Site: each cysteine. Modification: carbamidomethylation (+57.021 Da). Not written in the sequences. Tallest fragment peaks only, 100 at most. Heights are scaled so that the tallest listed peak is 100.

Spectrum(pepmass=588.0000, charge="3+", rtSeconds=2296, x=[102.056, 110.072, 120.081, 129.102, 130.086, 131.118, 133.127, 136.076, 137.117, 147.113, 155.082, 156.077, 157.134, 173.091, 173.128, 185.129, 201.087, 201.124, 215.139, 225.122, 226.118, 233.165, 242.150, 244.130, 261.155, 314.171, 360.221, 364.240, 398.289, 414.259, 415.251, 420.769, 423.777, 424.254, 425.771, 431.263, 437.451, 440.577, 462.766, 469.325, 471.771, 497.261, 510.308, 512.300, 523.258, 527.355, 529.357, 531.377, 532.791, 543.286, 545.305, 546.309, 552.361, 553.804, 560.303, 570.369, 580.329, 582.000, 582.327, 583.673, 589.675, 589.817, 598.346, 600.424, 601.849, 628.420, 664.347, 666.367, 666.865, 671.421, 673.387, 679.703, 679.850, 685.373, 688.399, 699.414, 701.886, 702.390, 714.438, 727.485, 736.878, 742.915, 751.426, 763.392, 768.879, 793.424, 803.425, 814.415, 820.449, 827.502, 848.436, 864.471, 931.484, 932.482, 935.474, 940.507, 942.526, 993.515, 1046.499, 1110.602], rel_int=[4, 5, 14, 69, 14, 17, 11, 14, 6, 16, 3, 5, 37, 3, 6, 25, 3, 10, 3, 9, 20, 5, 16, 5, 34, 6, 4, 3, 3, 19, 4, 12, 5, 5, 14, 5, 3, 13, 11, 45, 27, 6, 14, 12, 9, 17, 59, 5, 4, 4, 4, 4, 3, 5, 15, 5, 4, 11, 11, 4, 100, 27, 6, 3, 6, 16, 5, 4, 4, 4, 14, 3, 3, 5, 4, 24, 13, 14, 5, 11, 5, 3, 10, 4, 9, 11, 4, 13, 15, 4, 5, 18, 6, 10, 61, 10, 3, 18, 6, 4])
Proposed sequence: RKIATEKDFLEAVNK, secure
Formula: C78H132N22O24 | Monoisotopic mass: 1760.9785 Da | Mass error: -0.2 ppm | Explained intensity: 42% | Protein: 26S proteasome regulatory subunit 7 (PSMC2, P35998) | Measured neutral mass: 1760.978 Da | Stretches of unproven order: R1-I3
Fragment assignments: 102.06 -> Imm-E; 120.08 -> Imm-F; 129.10 -> y(1)-18; 130.09 -> y(1)-17; 147.11 -> y(1); 244.13 -> y(2)-17; 261.16 -> y(2); 314.17 -> LEA internal; 360.22 -> y(3); 398.29 -> b(3); 414.26 -> b(7)^2+; 431.26 -> y(4); 462.77 -> b(8)-18^2+; 469.33 -> b(4); 471.77 -> b(8)^2+; 543.29 -> y(5)-17; 545.31 -> b(9)^2+; 552.36 -> b(5)-18; 560.30 -> y(5); 570.37 -> b(5); 582.00 -> p-18^3+; 582.33 -> p-17^3+; 601.85 -> b(10)^2+; 666.37 -> b(11)^2+; 666.87 -> b(11)^2+ isotope; 671.42 -> a(6); 673.39 -> y(6); 699.41 -> b(6); 701.89 -> b(12)^2+; 702.39 -> b(12)^2+ isotope; 742.92 -> b(13)-17^2+; 751.43 -> b(13)^2+; 803.43 -> y(7)-17; 820.45 -> y(7); 827.50 -> b(7); 935.47 -> y(8); 942.53 -> b(8)

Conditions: Taxonomy: Homo sapiens. Sample conditions: extract: whole proteome; method: triplex SILAC (light/medium/heavy), basic reversed-phase fractionation, Q Exactive; silac mix: light DMSO, medium lenalidomide 1 uM, heavy lenalidomide 10 uM; fraction: 03. Enzyme: trypsin. Fragmented using HCD.